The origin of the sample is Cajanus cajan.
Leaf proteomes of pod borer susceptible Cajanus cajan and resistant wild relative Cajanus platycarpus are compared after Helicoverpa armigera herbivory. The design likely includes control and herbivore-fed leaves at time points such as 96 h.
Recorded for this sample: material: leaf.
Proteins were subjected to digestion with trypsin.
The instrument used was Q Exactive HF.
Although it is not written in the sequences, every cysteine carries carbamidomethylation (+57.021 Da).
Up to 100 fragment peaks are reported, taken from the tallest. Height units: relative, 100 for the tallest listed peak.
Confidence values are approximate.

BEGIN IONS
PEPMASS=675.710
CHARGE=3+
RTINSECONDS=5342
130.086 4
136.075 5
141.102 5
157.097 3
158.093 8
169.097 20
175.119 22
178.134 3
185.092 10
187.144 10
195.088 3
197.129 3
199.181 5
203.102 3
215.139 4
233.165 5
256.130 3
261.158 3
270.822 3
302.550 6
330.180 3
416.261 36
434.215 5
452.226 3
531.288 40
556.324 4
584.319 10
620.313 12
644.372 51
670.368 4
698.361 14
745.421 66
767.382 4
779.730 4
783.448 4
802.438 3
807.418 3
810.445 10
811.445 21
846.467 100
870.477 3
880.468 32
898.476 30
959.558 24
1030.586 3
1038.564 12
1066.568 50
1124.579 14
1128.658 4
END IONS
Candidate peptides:
#1 IFSVHGGLSPAITTLDQIR (0.99)
Modified residues: none; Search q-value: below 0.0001; Organism: Cajanus cajan
Peak identities: {"y1": 175.119, "y3": 416.261, "y4": 531.288, "y5": 644.372, "y6": 745.421, "y7": 846.467, "y8": 959.558, "y9": 1030.586, "b2": 261.158, "b5": 584.319, "b7": 698.361, "b8": 811.445, "b9": 898.476, "b11": 1066.568, "y1-NH3": 158.093, "b3-H2O": 330.180, "b9-H2O": 880.468, "a2": 233.165, "a5": 556.324, "a7": 670.368, "a8": 783.448, "a9": 870.477, "int. PA-CO": 141.102, "int. SP-CO": 157.097, "int. PA": 169.097, "int. SP": 185.092, "int. IT-CO": 187.144, "int. HG": 195.088, "int. IT-H2O": 197.129, "int. TT": 203.102, "int. IT": 215.139, "int. SPA": 256.130}